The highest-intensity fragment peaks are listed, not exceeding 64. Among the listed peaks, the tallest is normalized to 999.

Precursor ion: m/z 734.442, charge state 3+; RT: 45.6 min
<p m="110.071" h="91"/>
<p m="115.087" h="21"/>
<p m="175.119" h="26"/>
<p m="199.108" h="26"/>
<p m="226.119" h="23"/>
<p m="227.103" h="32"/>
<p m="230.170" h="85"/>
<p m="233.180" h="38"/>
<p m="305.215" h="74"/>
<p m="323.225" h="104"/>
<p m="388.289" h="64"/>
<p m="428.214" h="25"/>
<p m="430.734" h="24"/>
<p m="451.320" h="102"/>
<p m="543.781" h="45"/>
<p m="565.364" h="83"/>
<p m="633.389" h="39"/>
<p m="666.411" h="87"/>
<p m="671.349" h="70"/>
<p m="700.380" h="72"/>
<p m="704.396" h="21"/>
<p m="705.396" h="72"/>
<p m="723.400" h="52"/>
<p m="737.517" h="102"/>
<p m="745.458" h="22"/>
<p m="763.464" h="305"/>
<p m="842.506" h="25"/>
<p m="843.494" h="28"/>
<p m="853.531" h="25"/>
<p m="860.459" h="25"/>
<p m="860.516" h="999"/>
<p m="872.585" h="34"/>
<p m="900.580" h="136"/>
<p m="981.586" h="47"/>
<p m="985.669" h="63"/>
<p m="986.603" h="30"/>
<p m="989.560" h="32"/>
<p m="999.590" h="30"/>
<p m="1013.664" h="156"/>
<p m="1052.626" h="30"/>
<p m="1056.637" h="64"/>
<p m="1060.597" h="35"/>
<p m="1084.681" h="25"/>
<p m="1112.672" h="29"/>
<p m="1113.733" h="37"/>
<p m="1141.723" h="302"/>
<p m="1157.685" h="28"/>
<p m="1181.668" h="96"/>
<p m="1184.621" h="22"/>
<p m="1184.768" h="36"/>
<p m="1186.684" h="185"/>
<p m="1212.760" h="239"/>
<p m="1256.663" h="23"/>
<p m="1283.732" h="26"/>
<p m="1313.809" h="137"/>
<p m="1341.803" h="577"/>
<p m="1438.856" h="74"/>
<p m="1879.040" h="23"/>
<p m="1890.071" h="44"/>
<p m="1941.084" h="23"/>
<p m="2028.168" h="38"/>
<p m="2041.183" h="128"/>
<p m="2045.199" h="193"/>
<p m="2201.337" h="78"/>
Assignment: (+304.21)-K(+304.21)YIQAEPPTNK(+304.21) - 0.99
Calculated monoisotopic mass: 2200.3037 Da
Share of listed intensity explained: 65%
Bonds covered: 10 of 10
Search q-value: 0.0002
Species: Rattus norvegicus
Precursor neutral mass: 2200.304 Da
Order not shown by the fragments: none
Annotated peaks: 451.32 [y1] | 565.36 [y2] | 666.41 [y3] | 763.46 [y4] | 860.52 [y5] | 989.56 [y6] | 1060.60 [y7] | 737.52 [b1] | 900.58 [b2] | 1013.66 [b3] | 1141.72 [b4] | 1212.76 [b5] | 1341.80 [b6] | 1438.86 [b7] | 745.46 [y4-H2O] | 842.51 [y5-H2O] | 843.49 [y5-NH3] | 1283.73 [y9-H2O] | 872.59 [a2] | 985.67 [a3] | 1113.73 [a4] | 1184.77 [a5] | 1313.81 [a6] | 199.11 [internal PT] | 227.10 [internal EP] | 305.22 [whole tag]

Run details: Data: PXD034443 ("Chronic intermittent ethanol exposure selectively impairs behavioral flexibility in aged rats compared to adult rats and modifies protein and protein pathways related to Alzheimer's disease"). Organism of origin: Rattus norvegicus. Protein cleavage by trypsin. Mass spectrometer used: Q Exactive HF.